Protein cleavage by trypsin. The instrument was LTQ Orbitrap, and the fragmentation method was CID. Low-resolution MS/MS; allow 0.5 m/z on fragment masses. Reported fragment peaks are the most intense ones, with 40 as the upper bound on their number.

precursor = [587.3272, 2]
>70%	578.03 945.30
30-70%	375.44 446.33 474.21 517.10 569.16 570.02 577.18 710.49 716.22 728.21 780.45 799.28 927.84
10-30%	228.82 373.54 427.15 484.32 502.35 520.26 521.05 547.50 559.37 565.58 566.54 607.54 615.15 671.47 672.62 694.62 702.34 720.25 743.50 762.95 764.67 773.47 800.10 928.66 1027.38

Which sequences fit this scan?
DLDSALLAEVK
Confidence: confident, 99%

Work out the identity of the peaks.
228.82 b2, 446.33 y4, 559.37 y5, 578.03 precursor-H2O++, 615.15 b6, 728.21 b7, 743.50 y7, 799.28 b8, 800.10 b8 M+1, 945.30 y9, 1027.38 b10